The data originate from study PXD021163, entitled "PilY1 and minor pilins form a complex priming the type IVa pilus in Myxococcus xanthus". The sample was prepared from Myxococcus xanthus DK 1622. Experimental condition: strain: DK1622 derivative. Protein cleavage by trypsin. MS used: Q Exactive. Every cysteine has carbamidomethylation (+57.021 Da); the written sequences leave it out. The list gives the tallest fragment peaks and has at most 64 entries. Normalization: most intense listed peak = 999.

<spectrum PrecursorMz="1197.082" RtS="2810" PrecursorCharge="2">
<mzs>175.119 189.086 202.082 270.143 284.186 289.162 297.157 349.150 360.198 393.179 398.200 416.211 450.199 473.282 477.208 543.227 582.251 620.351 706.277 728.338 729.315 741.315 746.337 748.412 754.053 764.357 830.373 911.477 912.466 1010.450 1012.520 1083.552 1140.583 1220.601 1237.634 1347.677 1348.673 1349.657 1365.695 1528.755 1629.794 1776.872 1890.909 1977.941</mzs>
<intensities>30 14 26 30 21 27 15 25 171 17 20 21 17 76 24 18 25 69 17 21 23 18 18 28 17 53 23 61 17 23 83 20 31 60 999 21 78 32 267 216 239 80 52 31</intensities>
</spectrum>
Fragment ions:
y_1 +R: 175.119
y_2 +N: 289.162
y_3 +A: 360.198
y_4 +I: 473.282
y_5 +F: 620.351
y_6 +Q: 748.412
y_7 +Y: 911.477
y_8 +T: 1012.520
y_9 +A: 1083.552
y_10 +G: 1140.583
y_11 +P: 1237.634
y_12 +Q: 1365.695
y_13 +Y: 1528.755
y_14 +T: 1629.794
y_15 +F: 1776.872
y_16 +N: 1890.909
y_17 +S: 1977.941
b_2 +TS: 189.086
b_5 +VGA: 416.211
b_8 +SNF: 764.357
y_11-17: 1220.601
y_12-18: 1347.677
y_12-17: 1348.673
b_3-18: 270.143
b_5-18: 398.200
b_8-18: 746.337
b_10-18: 1010.450
int SN: 202.082
int SNF: 349.150
int TYQ: 393.179
int SNFT: 450.199
Potential peptides:
  TSVGASNFTYQPGATYQFIANR, 0.99
Modified residues: none | Chemical formula: C107H157N29O34 | Calculated monoisotopic mass: 2392.1448 Da | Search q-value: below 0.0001 | Order taken from the database: T1-S2, V3-A5